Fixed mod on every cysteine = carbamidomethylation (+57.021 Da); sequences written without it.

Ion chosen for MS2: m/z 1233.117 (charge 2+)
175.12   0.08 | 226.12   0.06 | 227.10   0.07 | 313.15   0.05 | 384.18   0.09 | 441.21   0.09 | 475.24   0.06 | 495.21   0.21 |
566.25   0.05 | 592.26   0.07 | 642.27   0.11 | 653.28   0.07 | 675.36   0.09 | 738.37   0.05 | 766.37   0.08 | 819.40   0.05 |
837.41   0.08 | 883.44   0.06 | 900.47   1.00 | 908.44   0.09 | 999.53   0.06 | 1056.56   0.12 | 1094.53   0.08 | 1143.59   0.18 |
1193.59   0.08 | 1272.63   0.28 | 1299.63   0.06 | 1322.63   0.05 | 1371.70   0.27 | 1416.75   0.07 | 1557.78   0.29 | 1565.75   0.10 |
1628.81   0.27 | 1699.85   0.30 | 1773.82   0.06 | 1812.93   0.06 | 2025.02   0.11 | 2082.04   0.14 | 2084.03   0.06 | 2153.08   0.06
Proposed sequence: SPQAGPDIAAWVESGVPGASLWNR (very strong)
PTMs: none
Chemical formula: C110H165N31O34
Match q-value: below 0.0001
Annotation:
| m/z | ion |
|---|---|
| 175.12 | y1 |
| 226.12 | internal PQ |
| 313.15 | b3 |
| 384.18 | b4 |
| 441.21 | b5 |
| 475.24 | y3 |
| 566.25 | internal PQAGPD |
| 653.28 | b7 |
| 675.36 | y5 |
| 738.37 | a8 |
| 766.37 | b8 |
| 819.40 | b9-H2O |
| 837.41 | b9 |
| 883.44 | y8-NH3 |
| 900.47 | y8 |
| 908.44 | b10 |
| 999.53 | y9 |
| 1056.56 | y10 |
| 1094.53 | b11 |
| 1143.59 | y11 |
| 1193.59 | b12 |
| 1272.63 | y12 |
| 1322.63 | b13 |
| 1371.70 | y13 |
| 1557.78 | y14 |
| 1565.75 | b16 |
| 1628.81 | y15 |
| 1699.85 | y16 |
| 1812.93 | y17 |
| 2025.02 | y19 |
| 2082.04 | y20 |
| 2153.08 | y21 |

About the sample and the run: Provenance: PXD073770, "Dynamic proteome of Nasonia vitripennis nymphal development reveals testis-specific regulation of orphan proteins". Organism(s): Nasonia vitripennis. The protease here was trypsin. Instrument | Q Exactive HF.